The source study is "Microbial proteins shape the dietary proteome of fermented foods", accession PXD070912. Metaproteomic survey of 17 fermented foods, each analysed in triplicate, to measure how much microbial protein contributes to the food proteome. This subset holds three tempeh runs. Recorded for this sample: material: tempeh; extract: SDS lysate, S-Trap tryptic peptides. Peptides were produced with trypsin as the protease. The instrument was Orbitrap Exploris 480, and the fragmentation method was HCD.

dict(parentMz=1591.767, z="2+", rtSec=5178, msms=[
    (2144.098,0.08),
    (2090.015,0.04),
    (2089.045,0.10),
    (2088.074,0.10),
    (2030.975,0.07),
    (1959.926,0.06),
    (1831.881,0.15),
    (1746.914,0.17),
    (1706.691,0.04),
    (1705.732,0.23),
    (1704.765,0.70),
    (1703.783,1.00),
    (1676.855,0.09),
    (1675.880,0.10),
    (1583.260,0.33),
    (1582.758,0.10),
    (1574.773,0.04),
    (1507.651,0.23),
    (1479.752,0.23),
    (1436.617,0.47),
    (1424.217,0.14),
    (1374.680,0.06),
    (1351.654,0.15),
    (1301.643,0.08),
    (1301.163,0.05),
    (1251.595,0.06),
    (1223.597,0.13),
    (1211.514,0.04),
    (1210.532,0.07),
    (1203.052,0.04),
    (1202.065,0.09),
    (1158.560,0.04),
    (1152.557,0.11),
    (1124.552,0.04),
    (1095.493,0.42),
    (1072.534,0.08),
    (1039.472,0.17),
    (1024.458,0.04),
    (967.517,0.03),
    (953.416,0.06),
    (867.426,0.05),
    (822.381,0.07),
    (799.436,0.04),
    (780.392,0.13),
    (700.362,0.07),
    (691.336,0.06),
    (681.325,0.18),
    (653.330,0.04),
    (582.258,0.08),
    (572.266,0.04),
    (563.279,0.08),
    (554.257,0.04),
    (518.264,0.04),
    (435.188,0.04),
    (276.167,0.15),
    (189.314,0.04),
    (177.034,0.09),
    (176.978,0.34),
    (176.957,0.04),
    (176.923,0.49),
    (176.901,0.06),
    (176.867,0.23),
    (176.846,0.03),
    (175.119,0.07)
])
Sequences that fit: {"YGDVFVVSGDLAQKPVAPEDAAMMQSAETR": "99%"}
Elemental formula: C137H216N36O47S2; Calculated monoisotopic mass: 3181.5060 Da; Cleavages seen: 22 of 29; Residues the ladder does not order: Y1-D3, G9-D10, P15-V16, P18-E19, S26-E28
Assigned peaks: 1703.783 is y16, 1436.617 is y13, 1095.493 is y10, 1583.260 is parent-NH3 2+, 1479.752 is b14, 1507.651 is y14, 681.325 is b6, 1039.472 is b10, 1746.914 is b17, 1831.881 is y17, 276.167 is y2, 1351.654 is b13, 1424.217 is y27 2+, 780.392 is b7, 1223.597 is b12, 1152.557 is b11, 1675.880 is b16, 1582.758 is parent-H2O 2+, 1202.065 is y23 2+, 563.279 is y5, 1072.534 is y20 2+, 582.258 is b5, 2030.975 is y19, 175.119 is y1, 822.381 is y7, 1210.532 is y11, 691.336 is y6, 1251.595 is y24 2+, 1959.926 is y18, 953.416 is y8, 1374.680 is y26 2+, 867.426 is b8, 1024.458 is y9, 653.330 is a6, 1158.560 is y22 2+, 435.188 is b4